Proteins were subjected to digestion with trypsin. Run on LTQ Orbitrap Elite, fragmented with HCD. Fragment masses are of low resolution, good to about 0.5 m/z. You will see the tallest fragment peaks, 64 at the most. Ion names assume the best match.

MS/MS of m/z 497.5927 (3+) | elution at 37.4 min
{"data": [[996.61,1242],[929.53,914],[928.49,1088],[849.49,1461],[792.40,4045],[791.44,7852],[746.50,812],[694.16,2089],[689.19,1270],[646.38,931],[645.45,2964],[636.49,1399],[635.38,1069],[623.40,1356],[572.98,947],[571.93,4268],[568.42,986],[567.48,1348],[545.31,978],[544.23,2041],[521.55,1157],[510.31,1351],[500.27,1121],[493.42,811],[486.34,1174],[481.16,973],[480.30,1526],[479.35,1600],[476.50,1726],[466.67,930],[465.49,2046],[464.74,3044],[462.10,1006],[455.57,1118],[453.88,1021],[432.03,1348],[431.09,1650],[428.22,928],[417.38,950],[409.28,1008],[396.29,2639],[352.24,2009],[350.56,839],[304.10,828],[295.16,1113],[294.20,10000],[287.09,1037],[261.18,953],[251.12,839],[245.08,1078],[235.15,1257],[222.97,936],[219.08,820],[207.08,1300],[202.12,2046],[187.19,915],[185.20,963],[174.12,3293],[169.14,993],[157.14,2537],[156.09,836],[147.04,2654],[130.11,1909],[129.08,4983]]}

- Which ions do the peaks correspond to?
  129.08: y1-H2O | 147.04: y1 | 174.12: a2 | 202.12: b2 | 294.20: y2 | 396.29: y7^2 | 409.28: y3 | 464.74: y8^2 | 510.31: y4 | 521.55: y9^2 | 571.93: y10^2 | 623.40: y5 | 645.45: y11^2 | 689.19: y12^2 | 791.44: y7 | 792.40: y7 M+1 | 928.49: y8

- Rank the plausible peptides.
    NSFTIHPAITDFK (99%)

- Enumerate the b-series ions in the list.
  b2.